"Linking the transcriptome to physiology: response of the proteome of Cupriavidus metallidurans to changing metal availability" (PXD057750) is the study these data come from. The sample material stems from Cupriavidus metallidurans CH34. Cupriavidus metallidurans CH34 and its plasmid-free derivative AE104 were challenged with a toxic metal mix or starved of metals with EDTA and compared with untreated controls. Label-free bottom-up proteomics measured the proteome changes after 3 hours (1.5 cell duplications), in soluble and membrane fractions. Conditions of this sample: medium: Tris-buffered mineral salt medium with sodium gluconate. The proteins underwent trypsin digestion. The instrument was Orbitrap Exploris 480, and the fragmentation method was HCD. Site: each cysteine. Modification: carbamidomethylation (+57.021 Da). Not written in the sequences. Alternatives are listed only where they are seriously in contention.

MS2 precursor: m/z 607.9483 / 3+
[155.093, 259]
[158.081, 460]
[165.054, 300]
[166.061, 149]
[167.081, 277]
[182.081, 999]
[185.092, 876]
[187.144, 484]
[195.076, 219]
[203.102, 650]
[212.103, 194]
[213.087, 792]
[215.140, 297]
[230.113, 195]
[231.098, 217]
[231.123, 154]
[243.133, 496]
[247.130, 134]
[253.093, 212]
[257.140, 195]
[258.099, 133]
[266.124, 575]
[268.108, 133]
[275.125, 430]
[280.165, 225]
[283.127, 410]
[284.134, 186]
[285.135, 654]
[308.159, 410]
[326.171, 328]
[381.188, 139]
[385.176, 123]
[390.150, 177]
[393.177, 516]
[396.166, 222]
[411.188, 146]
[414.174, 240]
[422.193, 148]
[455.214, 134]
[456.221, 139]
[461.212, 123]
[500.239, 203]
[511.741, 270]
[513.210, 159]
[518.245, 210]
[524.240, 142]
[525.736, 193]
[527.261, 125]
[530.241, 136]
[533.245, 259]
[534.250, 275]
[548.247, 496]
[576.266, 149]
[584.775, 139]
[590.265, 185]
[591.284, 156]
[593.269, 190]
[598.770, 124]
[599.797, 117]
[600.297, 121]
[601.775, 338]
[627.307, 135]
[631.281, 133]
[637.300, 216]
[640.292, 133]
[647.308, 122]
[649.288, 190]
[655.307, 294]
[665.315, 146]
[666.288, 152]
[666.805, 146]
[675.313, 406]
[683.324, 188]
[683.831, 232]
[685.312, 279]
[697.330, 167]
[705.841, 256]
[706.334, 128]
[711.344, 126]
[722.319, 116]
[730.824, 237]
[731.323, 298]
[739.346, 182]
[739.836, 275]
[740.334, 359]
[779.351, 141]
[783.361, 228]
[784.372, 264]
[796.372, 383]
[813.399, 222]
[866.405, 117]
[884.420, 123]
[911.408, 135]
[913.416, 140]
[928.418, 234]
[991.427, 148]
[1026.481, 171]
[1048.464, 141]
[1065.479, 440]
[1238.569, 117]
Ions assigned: 182.081 -> y1+, 203.102 -> a2+, 213.087 -> b2-H2O+, 231.098 -> b2+, 283.127 -> y2+, 326.171 -> b3-H2O+, 381.188 -> int(HDK), 390.150 -> int(HHD), 393.177 -> y3-H2O+, 396.166 -> int(EFH-H2O), 411.188 -> y3+, 414.174 -> int(EFH), 422.193 -> int(FHH), 455.214 -> b4-H2O+, 518.245 -> int(HHDK), 524.240 -> y8-H2O++, 527.261 -> int(LEFH), 530.241 -> y4-H2O+, 533.245 -> y8++, 548.247 -> y4+, 593.269 -> y9-NH3++, 601.775 -> y9++, 666.805 -> y10-NH3++, 675.313 -> y10++, 685.312 -> y5+, 697.330 -> b11-H2O++, 706.334 -> b11++, 730.824 -> y11-H2O++, 731.323 -> y11-NH3++, 739.346 -> b6-H2O+, 739.836 -> y11++, 740.334 -> y11++ M+1, 796.372 -> y12++, 813.399 -> y6+, 911.408 -> y7-NH3+, 928.418 -> y7+, 991.427 -> b8-H2O+, 1048.464 -> y8-NH3+, 1065.479 -> y8+
Best match: ETLEFHHDKHHQTY
P(correct): 0.99
Also possible: none in contention
PTMs: none
Elemental formula: C81H112N24O25
Theoretical neutral mass: 1820.8230 Da
Precursor error: +0.0 ppm
Bonds covered: 12 of 13
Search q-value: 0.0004
Protein: Superoxide dismutase (sodB, Q1LR01)
Protein positions: 22-35
Taxon: Cupriavidus metallidurans
Observed mass: 1820.823 Da
Stretches of unproven order: E1-T2